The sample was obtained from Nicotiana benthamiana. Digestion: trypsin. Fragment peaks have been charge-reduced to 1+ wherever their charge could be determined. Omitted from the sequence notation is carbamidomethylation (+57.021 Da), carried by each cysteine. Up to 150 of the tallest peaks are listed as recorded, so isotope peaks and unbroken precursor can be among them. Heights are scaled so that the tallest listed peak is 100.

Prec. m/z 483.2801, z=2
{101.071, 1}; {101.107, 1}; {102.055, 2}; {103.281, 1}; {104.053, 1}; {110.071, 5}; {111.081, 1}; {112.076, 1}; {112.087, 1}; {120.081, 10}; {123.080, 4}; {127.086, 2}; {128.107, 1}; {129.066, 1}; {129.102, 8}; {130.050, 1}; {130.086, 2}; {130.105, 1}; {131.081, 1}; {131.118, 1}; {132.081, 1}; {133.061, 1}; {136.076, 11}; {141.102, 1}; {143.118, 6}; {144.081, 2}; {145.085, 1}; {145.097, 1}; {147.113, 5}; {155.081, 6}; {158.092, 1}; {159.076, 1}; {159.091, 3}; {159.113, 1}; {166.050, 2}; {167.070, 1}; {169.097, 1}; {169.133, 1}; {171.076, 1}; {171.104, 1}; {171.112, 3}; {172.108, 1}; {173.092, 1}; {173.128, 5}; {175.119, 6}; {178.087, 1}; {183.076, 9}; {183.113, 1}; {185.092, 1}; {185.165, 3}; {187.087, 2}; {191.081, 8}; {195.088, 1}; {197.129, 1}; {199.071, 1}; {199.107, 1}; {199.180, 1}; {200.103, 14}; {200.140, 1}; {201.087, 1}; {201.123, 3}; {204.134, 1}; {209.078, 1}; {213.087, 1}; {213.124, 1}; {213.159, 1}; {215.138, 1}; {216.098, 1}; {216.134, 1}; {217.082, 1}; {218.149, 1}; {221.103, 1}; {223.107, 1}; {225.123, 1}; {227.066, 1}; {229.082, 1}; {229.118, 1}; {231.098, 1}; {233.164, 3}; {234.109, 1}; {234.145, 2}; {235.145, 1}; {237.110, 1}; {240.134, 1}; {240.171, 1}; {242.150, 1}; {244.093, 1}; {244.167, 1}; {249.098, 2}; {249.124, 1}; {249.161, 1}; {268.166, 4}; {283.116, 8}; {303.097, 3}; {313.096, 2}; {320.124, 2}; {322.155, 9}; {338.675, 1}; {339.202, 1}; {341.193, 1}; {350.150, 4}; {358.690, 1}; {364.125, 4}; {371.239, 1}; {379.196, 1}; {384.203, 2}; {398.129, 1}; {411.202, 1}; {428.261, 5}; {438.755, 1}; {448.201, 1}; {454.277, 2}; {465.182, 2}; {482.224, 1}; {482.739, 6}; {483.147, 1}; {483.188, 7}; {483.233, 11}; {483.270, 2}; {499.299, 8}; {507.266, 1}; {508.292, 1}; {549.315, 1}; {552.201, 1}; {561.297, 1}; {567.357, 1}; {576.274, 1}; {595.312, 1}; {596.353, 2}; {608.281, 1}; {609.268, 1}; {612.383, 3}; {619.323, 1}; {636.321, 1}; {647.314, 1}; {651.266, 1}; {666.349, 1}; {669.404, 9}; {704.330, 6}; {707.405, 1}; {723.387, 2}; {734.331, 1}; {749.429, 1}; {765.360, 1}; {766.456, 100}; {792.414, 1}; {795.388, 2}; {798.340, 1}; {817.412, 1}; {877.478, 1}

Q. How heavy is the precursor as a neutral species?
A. 964.546 Da, obtained as 2 × (m/z − 1.00728).

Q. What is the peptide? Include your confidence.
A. AQPGLAGPVR
Confidence: high

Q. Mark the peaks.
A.
imm Q	101.071
imm R-17	112.087
PG-28 internal	127.086
AG internal	129.066
GL-28 internal	143.118
PG internal	155.081
y1-17	158.092
PV-28 internal	169.133
GL internal	171.112
a2	172.108
y1	175.119
b2-17	183.076
PV internal	197.129
b2	200.103
GLA internal	242.150
PGL internal	268.166
PGLA internal	339.202
y3	371.239
y4	428.261
y5	499.299
y6	612.383
y7	669.404
y8-17	749.429
y8	766.456

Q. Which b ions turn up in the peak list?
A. b2.